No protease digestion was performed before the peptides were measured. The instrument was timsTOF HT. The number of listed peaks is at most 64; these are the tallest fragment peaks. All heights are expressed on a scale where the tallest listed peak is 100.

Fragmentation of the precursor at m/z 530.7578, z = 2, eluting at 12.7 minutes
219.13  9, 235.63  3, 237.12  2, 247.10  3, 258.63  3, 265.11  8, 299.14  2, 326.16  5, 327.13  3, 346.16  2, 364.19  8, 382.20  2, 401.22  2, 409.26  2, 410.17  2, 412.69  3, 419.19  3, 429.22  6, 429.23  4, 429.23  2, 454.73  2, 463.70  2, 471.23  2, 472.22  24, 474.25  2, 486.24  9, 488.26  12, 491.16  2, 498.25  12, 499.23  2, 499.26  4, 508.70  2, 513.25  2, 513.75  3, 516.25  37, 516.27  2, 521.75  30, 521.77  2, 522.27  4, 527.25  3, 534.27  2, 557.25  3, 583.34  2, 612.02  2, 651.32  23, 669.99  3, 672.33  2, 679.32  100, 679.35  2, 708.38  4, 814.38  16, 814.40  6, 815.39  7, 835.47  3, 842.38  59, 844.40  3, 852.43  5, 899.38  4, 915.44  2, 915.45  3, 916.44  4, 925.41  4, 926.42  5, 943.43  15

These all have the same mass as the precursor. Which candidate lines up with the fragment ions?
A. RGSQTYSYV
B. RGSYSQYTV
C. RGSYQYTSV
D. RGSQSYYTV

RGSQSYYTV, candidate D. Totals of matched b and y ions: 3 for A, 6 for B, 2 for C and 9 for D.

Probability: 99%
Matched peaks: 219.13 (y2), 382.20 (y3), 429.22 (b4), 516.25 (b5), 258.63 (b5++), 679.32 (b6), 842.38 (b7), 943.43 (b8), 472.22 (b8++), 364.19 (y3-H2O), 527.25 (y4-H2O), 498.25 (b5-H2O), 412.69 (b7-H2O++), 925.41 (b8-H2O), 463.70 (b8-NH3++), 488.26 (a5), 651.32 (a6), 521.75 (precursor-H2O++), 327.13 (int YY)